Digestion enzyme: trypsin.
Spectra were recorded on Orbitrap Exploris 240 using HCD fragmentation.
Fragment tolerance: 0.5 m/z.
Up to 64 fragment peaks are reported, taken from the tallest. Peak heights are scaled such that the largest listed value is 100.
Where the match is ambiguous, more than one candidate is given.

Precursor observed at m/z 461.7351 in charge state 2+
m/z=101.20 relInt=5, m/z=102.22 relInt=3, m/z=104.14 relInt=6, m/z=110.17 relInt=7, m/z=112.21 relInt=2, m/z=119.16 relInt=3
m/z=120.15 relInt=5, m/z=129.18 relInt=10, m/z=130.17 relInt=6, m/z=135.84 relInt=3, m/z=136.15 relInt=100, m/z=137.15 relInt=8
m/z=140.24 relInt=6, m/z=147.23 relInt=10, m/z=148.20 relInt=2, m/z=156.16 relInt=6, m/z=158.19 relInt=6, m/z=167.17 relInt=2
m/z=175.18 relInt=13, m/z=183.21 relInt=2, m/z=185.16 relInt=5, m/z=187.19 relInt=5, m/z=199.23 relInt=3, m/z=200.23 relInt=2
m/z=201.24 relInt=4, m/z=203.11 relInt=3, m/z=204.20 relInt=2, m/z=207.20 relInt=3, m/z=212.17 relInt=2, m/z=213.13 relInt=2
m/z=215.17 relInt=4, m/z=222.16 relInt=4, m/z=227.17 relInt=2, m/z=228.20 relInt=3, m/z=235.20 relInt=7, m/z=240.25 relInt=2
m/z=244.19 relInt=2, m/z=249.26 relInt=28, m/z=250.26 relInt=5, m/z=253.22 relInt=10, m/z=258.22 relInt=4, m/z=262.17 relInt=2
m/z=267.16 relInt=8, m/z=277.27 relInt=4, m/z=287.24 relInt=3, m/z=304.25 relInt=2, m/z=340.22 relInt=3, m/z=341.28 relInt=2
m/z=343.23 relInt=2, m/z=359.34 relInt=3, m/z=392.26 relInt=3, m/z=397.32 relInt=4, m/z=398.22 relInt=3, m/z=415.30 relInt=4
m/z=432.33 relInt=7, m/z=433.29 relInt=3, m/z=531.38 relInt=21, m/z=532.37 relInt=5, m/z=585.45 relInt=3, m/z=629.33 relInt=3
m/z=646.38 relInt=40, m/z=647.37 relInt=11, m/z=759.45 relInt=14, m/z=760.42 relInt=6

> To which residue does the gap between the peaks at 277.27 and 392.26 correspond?
Taking the difference yields 114.99, in agreement with aspartate (D), residue mass 115.03.

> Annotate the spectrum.
158.19 (y1-NH3); 175.18 (y1); 249.26 (a2); 277.27 (b2); 304.25 (y2); 392.26 (b3); 415.30 (y3-NH3); 432.33 (y3); 433.29 (y3 iso1); 531.38 (y4); 532.37 (y4 iso1); 629.33 (y5-NH3); 646.38 (y5); 647.37 (y5 iso1); 759.45 (y6); 760.42 (y6 iso1)

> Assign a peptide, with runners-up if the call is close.
YLDVQER
Probability correct: 99%

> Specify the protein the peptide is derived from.
Mitochondrial import inner membrane translocase subunit (726061, A0A7M7GBH7), residues 63 to 69.

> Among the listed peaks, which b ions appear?
b2 and b3.

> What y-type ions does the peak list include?
y1, y2, y3, y4, y5 and y6.